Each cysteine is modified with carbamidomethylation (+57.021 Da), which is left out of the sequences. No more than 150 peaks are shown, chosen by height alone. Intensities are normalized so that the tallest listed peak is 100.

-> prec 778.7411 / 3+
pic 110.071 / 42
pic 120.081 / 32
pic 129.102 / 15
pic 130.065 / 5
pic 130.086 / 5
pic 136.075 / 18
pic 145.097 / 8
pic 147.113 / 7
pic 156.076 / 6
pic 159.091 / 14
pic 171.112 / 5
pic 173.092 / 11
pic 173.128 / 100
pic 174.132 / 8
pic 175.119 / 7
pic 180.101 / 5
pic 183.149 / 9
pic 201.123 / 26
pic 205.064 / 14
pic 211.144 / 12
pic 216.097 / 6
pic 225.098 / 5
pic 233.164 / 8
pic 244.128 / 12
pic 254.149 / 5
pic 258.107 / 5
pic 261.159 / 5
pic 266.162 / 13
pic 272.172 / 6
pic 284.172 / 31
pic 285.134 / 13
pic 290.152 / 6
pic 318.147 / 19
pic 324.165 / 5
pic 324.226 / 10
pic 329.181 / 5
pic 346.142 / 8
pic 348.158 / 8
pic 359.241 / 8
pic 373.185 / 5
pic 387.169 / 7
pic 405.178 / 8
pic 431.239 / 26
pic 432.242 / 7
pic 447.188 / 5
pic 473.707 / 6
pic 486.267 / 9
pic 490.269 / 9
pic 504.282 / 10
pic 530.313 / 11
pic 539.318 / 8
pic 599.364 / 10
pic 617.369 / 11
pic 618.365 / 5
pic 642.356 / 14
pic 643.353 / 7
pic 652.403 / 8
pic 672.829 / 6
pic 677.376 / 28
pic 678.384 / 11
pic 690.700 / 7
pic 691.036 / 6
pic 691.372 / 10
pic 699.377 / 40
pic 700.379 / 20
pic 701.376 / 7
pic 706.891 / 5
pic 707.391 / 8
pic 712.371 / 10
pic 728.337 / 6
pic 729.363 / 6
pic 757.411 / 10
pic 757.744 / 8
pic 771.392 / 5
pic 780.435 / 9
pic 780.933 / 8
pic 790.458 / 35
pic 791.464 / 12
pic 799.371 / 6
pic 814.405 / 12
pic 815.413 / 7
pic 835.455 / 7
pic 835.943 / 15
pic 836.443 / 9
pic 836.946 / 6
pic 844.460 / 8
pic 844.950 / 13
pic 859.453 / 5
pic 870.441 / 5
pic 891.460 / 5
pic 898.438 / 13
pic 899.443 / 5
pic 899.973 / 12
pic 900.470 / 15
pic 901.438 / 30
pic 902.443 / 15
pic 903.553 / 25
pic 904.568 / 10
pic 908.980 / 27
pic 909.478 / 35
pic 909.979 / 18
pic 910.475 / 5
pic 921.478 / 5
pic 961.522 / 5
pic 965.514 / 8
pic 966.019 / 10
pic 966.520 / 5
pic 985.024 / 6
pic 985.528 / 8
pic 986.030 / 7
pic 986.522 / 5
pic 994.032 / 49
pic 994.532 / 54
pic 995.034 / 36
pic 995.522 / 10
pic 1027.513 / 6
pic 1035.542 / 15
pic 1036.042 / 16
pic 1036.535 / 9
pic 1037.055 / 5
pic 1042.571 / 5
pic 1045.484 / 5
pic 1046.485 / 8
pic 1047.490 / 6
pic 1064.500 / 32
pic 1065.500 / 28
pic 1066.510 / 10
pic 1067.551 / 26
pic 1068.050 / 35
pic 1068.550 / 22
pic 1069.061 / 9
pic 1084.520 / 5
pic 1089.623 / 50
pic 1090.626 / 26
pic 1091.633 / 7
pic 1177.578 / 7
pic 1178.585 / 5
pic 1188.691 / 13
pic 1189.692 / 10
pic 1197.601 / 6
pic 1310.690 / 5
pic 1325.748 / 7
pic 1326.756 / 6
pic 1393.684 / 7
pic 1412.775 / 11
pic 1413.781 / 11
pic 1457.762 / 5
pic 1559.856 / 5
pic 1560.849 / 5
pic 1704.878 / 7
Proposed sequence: SLM(ox)GLEQFSHVWILFVFHK
Est. probability: 99%
Other contenders: -
PTMs: oxidation on M3; Theoretical neutral mass: 2333.2031 Da; Error: -0.7 ppm; Matched intensity: 62%; Cleavages seen: 17 of 18; From protein: tRNA (adenine(37)-N6)-methyltransferase (TRMO, Q9BU70); Order not shown by the fragments: S1-L2
Assignments: 147.113 = y1 | 284.172 = y2 | 431.239 = y3 | 530.313 = y4 | 677.376 = y5 | 790.458 = y6 | 903.553 = y7 | 1089.623 = y8 | 1188.691 = y9 | 1325.748 = y10 | 1412.775 = y11 | 706.891 = y11²⁺ | 1559.856 = y12 | 780.435 = y12²⁺ | 844.460 = y13²⁺ | 908.980 = y14²⁺ | 965.514 = y15²⁺ | 994.032 = y16²⁺ | 1067.551 = y17²⁺ | 201.123 = b2 | 348.158 = b3 | 405.178 = b4 | 129.102 = y1-H2O | 130.086 = y1-NH3 | 266.162 = y2-H2O | 835.455 = y13-H2O²⁺ | 835.943 = y13-NH3²⁺ | 899.973 = y14-H2O²⁺ | 900.470 = y14-NH3²⁺ | 985.024 = y16-H2O²⁺ | 387.169 = b4-H2O | 173.128 = a2 | 757.411 = p-CH4SO³⁺ | 171.112 = internal GL | 205.064 = internal M(ox)G | 225.098 = internal SH | 233.164 = internal LF-CO | 258.107 = internal EQ | 261.159 = internal LF | 285.134 = internal FH | 318.147 = internal LM(ox)G | 324.165 = internal SHV | 447.188 = internal M(ox)GLE | 110.071 = imm(H) | 120.081 = imm(F) | 159.091 = imm(W) | 174.132 = a2 13C | 432.242 = y3 13C | 678.384 = y5 13C | 707.391 = y11²⁺ 13C | 757.744 = p-CH4SO³⁺ 13C | 780.933 = y12²⁺ 13C | 791.464 = y6 13C | 836.443 = y13-NH3²⁺ 13C | 836.946 = y13-NH3²⁺ 13C2 | 909.478 = y14²⁺ 13C | 909.979 = y14²⁺ 13C2 | 910.475 = y14²⁺ 13C3 | 966.019 = y15²⁺ 13C | 966.520 = y15²⁺ 13C2 | 985.528 = y16-H2O²⁺ 13C | 986.030 = y16-H2O²⁺ 13C2 | 994.532 = y16²⁺ 13C | 995.034 = y16²⁺ 13C2 | 1068.050 = y17²⁺ 13C | 1068.550 = y17²⁺ 13C2 | 1069.061 = y17²⁺ 13C3 | 1090.626 = y8 13C | 1091.633 = y8 13C2 | 1189.692 = y9 13C | 1326.756 = y10 13C | 1413.781 = y11 13C | 1560.849 = y12 13C

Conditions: The specimen is from Homo sapiens. Dissociation method: HCD.